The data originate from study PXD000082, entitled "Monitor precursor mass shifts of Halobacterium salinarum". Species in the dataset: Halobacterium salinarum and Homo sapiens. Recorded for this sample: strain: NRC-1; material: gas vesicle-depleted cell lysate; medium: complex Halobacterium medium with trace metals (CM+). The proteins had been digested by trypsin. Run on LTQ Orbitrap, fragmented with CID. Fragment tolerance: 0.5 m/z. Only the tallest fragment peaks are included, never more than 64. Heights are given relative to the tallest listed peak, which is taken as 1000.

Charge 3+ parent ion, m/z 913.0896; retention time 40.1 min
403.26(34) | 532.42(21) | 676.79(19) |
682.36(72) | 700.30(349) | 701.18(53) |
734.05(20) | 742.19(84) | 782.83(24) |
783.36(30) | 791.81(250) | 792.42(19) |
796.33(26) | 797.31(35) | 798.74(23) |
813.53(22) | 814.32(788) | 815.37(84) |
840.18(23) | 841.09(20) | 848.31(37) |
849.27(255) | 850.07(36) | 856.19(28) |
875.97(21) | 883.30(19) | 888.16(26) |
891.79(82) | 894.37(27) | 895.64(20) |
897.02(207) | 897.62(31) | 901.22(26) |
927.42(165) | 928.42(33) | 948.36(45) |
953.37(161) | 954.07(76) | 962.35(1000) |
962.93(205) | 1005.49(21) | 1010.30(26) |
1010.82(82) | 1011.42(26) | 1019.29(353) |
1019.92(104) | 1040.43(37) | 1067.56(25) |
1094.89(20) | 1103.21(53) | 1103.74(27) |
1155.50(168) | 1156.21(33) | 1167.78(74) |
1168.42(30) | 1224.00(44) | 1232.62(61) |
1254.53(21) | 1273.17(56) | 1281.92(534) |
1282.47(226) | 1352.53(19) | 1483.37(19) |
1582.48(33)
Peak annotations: y3 403.26, y6 700.30, y7 814.32, y8 927.42, y9 1040.43, y10 1155.50, y11 1254.53, y17^2 1011.42, b11 1352.53, b12^2 742.19, b13 1582.48, b13^2 791.81, b14^2 849.27, b16^2 962.35, b17^2 1019.29, b21^2 1232.62, b22^2 1281.92, y6-18 682.36, y7-18 796.33, y7-17 797.31, b15-18^2 897.02, b16-18^2 953.37, y6 iso1 701.18, y7 iso1 815.37, y8 iso1 928.42
Ranking: {"DWDAVEDHQQQMVDILNPAEEVR": 0.99}
Modifications: none | Formula: C116H177N33O42S | Calculated mass: 2736.2450 Da | Precursor mass error: +0.7 ppm | Matched intensity: 74% | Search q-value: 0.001 | Source protein: Aminopeptidase (Homolog to leucyl aminopeptidase/ aminopeptidase T) (pepB2, Q9HMP2) | Position in protein: 166-188 | Taxon: Halobacterium salinarum